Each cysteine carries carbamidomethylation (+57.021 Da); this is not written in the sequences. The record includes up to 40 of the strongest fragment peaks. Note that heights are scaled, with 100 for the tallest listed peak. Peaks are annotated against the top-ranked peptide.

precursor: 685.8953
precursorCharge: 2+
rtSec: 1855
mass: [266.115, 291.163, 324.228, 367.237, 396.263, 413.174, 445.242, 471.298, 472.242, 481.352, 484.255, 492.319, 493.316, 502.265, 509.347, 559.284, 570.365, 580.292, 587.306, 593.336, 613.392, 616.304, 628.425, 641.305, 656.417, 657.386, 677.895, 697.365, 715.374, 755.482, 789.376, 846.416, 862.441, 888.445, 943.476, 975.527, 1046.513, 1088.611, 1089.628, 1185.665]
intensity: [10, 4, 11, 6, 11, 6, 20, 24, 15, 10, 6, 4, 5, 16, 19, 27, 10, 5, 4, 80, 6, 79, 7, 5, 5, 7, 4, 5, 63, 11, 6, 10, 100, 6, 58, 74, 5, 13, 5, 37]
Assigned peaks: y3 +SGK 291.163, y5 +PG 445.242, y6 +G 502.265, y7 +G 559.284, y8 +G 616.304, y9 +V 715.374, y10 +F 862.441, y11 +I 975.527, y12 +L 1088.611, y13 +P 1185.665, y13^2 593.336, y14^2 +K 657.386, b4 396.263, b5 +I 509.347, b6 +F 656.417, b7 +V 755.482, y6-H2O 484.255, y9-H2O 697.365, b5-NH3 492.319, a5 481.352, int PLI 324.228, int PLIF 471.298, int PLIFV 570.365
ID: GKPLIFVGGGPGSGK (0.50) or GKPIIFVGGGPGSGK (0.50)
Precursor neutral mass: 1369.776 Da

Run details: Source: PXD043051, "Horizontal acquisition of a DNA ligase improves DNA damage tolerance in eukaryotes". The biological source of the sample is Adineta vaga. The sample: material: whole animal soluble protein extract. The protease used was trypsin. The peptides were measured on timsTOF Pro.